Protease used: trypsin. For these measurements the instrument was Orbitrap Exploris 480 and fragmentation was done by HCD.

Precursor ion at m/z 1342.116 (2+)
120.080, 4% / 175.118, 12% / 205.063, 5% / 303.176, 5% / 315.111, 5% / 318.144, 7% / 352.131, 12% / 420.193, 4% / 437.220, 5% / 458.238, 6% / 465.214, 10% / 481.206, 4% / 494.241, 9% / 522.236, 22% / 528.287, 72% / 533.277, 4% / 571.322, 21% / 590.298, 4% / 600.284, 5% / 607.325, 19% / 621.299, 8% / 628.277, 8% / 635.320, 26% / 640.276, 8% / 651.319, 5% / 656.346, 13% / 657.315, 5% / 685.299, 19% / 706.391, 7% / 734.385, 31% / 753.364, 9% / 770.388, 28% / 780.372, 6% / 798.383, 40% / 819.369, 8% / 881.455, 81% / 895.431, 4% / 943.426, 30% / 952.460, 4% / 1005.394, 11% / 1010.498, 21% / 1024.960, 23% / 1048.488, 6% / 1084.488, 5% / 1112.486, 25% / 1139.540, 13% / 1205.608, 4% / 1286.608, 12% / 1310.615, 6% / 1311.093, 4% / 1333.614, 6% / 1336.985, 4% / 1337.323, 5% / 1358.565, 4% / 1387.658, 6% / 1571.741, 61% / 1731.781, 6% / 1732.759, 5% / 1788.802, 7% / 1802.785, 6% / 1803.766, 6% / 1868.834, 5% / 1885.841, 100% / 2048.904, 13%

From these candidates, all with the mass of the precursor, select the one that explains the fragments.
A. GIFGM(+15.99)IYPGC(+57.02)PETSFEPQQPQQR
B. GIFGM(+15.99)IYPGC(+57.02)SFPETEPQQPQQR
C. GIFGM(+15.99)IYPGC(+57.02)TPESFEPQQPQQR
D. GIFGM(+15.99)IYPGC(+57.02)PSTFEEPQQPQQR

Candidate D: GIFGM(+15.99)IYPGC(+57.02)PSTFEEPQQPQQR. Number of matched b and y ions: 20 for A, 20 for B, 21 for C and 23 for D.

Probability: 99%
Assignments:
120.080 → F immonium
175.118 → y1
205.063 → internal GM(+15.99)
303.176 → y2
315.111 → internal PGC(+57.02)
318.144 → internal GM(+15.99)I
352.131 → internal FGM(+15.99)
458.238 → b5-CH4SO
465.214 → internal IFGM(+15.99)
481.206 → internal GM(+15.99)IY
494.241 → a5
522.236 → b5
528.287 → y4
571.322 → b6-CH4SO
607.325 → a6
635.320 → b6
656.346 → y5
734.385 → b7-CH4SO
770.388 → a7
780.372 → b7-H2O
798.383 → b7
881.455 → y7
895.431 → b8
943.426 → y16++
952.460 → b9
1010.498 → y8
1024.960 → y17++
1048.488 → b10-CH4SO
1084.488 → a10
1112.486 → b10
1139.540 → y9
1286.608 → y10
1333.614 → b13-CH4SO
1387.658 → y11
1571.741 → y13
1731.781 → y14
1788.802 → y15
1802.785 → b16
1885.841 → y16
2048.904 → y17